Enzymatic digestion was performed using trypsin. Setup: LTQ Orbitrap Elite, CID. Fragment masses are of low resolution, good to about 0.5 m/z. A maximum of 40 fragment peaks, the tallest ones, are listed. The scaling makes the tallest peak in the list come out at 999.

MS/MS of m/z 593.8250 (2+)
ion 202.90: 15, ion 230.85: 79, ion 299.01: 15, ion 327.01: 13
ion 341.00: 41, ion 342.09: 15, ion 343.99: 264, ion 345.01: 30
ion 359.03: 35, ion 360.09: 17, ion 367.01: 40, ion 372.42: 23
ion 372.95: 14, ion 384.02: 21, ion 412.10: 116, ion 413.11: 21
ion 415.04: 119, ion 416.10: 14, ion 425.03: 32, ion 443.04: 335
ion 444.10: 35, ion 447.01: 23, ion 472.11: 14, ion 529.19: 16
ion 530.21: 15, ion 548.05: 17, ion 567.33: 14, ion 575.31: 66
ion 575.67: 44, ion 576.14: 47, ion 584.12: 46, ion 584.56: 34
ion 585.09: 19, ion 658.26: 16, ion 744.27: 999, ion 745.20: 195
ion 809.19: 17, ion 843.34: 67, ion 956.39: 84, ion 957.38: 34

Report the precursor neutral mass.
Multiplying (m/z − 1.00728) by 2 gives a neutral mass of 1185.635 Da.

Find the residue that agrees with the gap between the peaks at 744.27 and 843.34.
The spacing of 99.07 matches valine (V), whose residue mass is 99.07.

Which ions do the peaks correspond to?
744.27 y7
443.04 b4
343.99 b3
745.20 y7 13C
415.04 a4
956.39 y9
230.85 b2
843.34 y8
444.10 b4 13C
957.38 y9 13C
584.56 precursor-H2O++
425.03 b4-H2O
447.01 y4
202.90 a2

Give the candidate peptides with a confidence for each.
TELVPVTSANR, 99%